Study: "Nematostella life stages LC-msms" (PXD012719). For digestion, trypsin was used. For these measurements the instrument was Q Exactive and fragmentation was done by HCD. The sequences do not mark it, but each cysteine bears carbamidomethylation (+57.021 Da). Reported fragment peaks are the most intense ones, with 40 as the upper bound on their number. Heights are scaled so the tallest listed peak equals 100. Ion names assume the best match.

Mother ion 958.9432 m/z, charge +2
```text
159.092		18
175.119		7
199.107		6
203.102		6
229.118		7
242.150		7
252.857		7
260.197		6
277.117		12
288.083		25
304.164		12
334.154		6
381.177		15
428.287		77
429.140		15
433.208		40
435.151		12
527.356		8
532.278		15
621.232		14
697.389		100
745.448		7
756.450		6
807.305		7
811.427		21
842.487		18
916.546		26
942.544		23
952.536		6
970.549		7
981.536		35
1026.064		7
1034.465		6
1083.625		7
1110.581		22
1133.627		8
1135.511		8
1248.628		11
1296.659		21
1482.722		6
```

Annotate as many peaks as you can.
[(260.197, "y2 +IK"), (697.389, "y7"), (811.427, "y8 +N"), (981.536, "y10 +GL"), (1110.581, "y11 +E"), (1296.659, "y12 +W"), (1482.722, "y13 +W"), (288.083, "b3 +DGD"), (435.151, "b4 +F"), (621.232, "b5 +W"), (807.305, "b6 +W"), (334.154, "internal FW"), (381.177, "internal PPAD"), (159.092, "W immonium")]

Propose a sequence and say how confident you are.
DGDFWWEGLNPPADGIK, probability 99%